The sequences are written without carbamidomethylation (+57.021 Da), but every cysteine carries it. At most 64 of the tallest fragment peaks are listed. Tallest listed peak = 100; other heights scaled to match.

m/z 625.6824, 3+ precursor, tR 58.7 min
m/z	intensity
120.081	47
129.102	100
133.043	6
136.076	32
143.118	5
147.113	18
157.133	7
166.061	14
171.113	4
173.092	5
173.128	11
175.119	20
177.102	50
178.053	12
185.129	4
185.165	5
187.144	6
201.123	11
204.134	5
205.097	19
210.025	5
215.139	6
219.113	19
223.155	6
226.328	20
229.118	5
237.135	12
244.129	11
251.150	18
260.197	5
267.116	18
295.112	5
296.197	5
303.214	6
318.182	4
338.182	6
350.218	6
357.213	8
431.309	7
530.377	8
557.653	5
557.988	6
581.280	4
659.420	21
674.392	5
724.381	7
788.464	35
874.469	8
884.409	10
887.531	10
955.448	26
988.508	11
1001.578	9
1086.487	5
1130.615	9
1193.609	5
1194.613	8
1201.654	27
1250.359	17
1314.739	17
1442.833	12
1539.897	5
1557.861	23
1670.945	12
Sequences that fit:
#1 ALDYALQVNVIEDKRK, probability 90%
Mods: none; Molecular formula: C83H139N23O26; Calculated monoisotopic mass: 1874.0262 Da; Share of listed intensity explained: 29%; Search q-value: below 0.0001; Measured neutral mass: 1874.025 Da; Stretches of unproven order: A1-L2, D3-V8, I11-D13
Assignments:
120.081	47	none
129.102	100	y1-H2O
133.043	6	none
136.076	32	Imm-Y
143.118	5	none
147.113	18	y1
157.133	7	a2
166.061	14	none
171.113	4	none
173.092	5	none
173.128	11	none
175.119	20	none
177.102	50	none
178.053	12	none
185.129	4	b2
185.165	5	none
187.144	6	none
201.123	11	none
204.134	5	none
205.097	19	none
210.025	5	none
215.139	6	none
219.113	19	none
223.155	6	none
226.328	20	none
229.118	5	none
237.135	12	none
244.129	11	none
251.150	18	none
260.197	5	none
267.116	18	none
295.112	5	none
296.197	5	none
303.214	6	y2
318.182	4	none
338.182	6	none
350.218	6	none
357.213	8	none
431.309	7	y3
530.377	8	none
557.653	5	none
557.988	6	none
581.280	4	none
659.420	21	none
674.392	5	none
724.381	7	none
788.464	35	y6
874.469	8	b8
884.409	10	none
887.531	10	y7
955.448	26	none
988.508	11	b9
1001.578	9	y8
1086.487	5	none
1130.615	9	none
1193.609	5	none
1194.613	8	none
1201.654	27	none
1250.359	17	none
1314.739	17	none
1442.833	12	none
1539.897	5	none
1557.861	23	none
1670.945	12	none

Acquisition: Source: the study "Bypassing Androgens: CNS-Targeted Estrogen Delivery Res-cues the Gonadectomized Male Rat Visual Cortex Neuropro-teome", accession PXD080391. organism=Rattus norvegicus. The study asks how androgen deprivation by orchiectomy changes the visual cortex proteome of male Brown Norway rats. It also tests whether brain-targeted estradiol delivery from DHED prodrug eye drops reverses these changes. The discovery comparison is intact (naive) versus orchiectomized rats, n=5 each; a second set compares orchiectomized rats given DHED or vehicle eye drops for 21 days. Conditions of this sample: strain: Brown Norway; material: visual cortex; treatment: orchiectomy. Cleavage enzyme: trypsin. Source instrument: Orbitrap Exploris 480.